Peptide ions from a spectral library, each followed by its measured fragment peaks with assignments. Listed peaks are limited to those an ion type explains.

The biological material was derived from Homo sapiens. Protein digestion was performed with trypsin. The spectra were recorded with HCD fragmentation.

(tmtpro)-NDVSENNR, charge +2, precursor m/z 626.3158
157.108;7% y1-H2O
158.092;25% y1-NH3
175.119;100% y1
272.135;16% y2-NH3
289.163;32% y2
305.213;16% cleaved tag
386.177;8% y3-NH3
403.204;36% y3
419.257;8% b1
534.283;42% b2
617.311;22% precursor-H2O^2
617.802;13% precursor-NH3^2
619.275;11% y5
633.351;24% b3
718.345;96% y6
720.382;14% b4
833.372;11% y7
849.426;13% b5
963.465;8% b6
Posterior probability: 99%

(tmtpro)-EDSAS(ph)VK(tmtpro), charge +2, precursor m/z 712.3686
305.214;22% cleaved tag
434.256;6% b1
451.319;13% y1
549.282;12% b2
550.387;6% y2
619.408;4% y3-H3PO4
636.315;3% b3
663.380;100% precursor-H3PO4^2
690.443;3% y4-H3PO4
707.352;4% b4
776.372;9% b5-H3PO4
777.478;6% y5-H3PO4
892.508;4% y6-H3PO4
Posterior probability: 99%

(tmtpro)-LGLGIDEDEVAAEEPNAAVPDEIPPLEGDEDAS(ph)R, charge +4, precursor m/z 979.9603
283.140;49% internal PNA
305.214;19% cleaved tag
315.177;30% y3-H3PO4
342.129;63% internal PDE
354.177;48% internal PNAA
360.103;22% internal DED
418.297;37% b1
453.244;18% internal PNAAV
455.212;17% internal PDEI
475.319;21% b2
535.740;16% y10-H3PO4^2
559.246;23% y5-H3PO4
584.266;100% y11-H3PO4^2
588.402;42% b3
633.255;16% y11^2
645.424;52% b4
731.293;21% y7-H3PO4
758.507;58% b5
860.335;19% y8-H3PO4
873.534;31% b6
1002.577;20% b7
1070.471;19% y10-H3PO4
1071.474;22% y10-H3PO4+i
1117.603;18% b8
1167.525;70% y11-H3PO4
1168.527;77% y11-H3PO4+i
1246.645;42% b9
1265.500;23% y11
1266.503;28% y11+i
1345.712;15% b10
1346.717;20% b10+i
1621.729;26% y15-H3PO4
1622.731;33% y15-H3PO4+i
1745.873;14% b14
1746.876;24% b14+i
Posterior probability: 99%

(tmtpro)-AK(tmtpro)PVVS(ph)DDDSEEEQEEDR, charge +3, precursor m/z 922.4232
158.092;3% y1-NH3
175.119;16% y1
240.098;1% internal EQ-H2O
258.108;1% internal EQ
273.119;2% y2-NH3
290.146;5% y2
305.213;5% cleaved tag
348.256;2% a1
376.251;6% b1
404.779;8% b2^2
419.188;3% y3
502.840;5% b4^2
548.230;2% y4
552.374;3% b5^2
586.885;2% b6-H3PO4^2
644.399;4% b7-H3PO4^2
676.288;4% y5
701.912;2% b8-H3PO4^2
759.426;4% b9-H3PO4^2
805.330;4% y6
808.552;2% b2
867.463;2% b11-H3PO4^2
889.766;32% precursor-H3PO4^3
890.100;100% precursor-H3PO4^3+i
916.757;1% precursor-NH3^3
934.373;4% y7
1150.448;11% y9
1247.082;2% b17-H3PO4^2
1265.473;6% y10
1380.499;5% y11
1495.526;2% y12
1564.549;3% y13-H3PO4
1663.620;3% y14-H3PO4
1859.736;7% y16-H3PO4
1860.740;9% y16-H3PO4+i
Posterior probability: 99%

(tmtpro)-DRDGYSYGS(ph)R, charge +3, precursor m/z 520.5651
136.075;24% immonium Y
157.108;1% y1-H2O
158.092;4% y1-NH3
175.119;4% y1
301.161;4% y3-H3PO4
305.214;2% cleaved tag
346.188;4% b3^2
420.240;2% b1
464.224;5% y4-H3PO4
487.905;100% precursor-H3PO4^3
499.746;1% b6^2
551.255;10% y5-H3PO4
581.277;1% b7^2
674.342;2% b3-NH3
714.318;3% y6-H3PO4
731.363;6% b4-NH3
771.339;9% y7-H3PO4
886.366;4% y8-H3PO4
Posterior probability: 98%

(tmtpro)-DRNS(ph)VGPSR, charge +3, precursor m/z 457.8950
155.081;4% internal GP
158.092;9% y1-NH3
175.119;29% y1
185.092;3% internal PS
245.124;3% y2-NH3
262.150;3% y2
288.674;6% b2^2
342.177;6% y3-NH3
345.696;4% b3^2
359.203;7% y3
380.207;15% b4-H3PO4^2
399.197;7% y4-NH3
416.224;29% y4
425.235;100% precursor-H3PO4^3
427.733;10% y8-H3PO4^2
429.741;4% b5-H3PO4^2
507.239;2% b6^2
515.292;16% y5
584.313;11% y6-H3PO4
673.357;2% b3-NH3
698.357;7% y7-H3PO4
Posterior probability: 99%